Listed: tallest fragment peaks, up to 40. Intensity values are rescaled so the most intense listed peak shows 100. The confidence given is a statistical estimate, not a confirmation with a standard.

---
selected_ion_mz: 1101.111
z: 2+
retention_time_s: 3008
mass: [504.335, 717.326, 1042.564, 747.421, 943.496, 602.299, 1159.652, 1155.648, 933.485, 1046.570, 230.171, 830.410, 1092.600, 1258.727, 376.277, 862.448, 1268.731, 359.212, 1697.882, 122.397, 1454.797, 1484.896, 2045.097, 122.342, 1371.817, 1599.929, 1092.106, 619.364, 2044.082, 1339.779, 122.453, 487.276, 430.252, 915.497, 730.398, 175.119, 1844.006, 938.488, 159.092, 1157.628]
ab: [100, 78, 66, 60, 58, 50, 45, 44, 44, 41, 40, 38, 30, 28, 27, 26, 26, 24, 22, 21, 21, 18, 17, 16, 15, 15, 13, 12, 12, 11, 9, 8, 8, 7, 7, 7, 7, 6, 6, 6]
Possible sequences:
1. [TMT6plex]-EQDDLLVLLADQDQK[TMT6plex], firm
Bonds covered: 14 of 14
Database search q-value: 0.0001
From protein: General vesicular transport factor p115 (Uso1, P41542)
Measured neutral mass: 2200.207 Da
Annotation: y1 (376.277), y2 (504.335), y3 (619.364), y4 (747.421), y5 (862.448), y6 (933.485), y7 (1046.570), y8 (1159.652), y9 (1258.727), y10 (1371.817), y11 (1484.896), y12 (1599.929), b1 (359.212), b2 (487.276), b3 (602.299), b4 (717.326), b5 (830.410), b6 (943.496), b7 (1042.564), b8 (1155.648), b9 (1268.731), b10 (1339.779), b11 (1454.797), b13 (1697.882), y4-17 (730.398), a6 (915.497), p-18^2 (1092.106), p-17^2 (1092.600), intact tag (230.171)

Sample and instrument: The sample was taken from Rattus norvegicus. The sample: material: adenohypophysis; multiplexed conditions: negative control and GnRH (gonadorelin) treated. The peptides come from proteins digested with trypsin. Instrument: Q Exactive HF, HCD.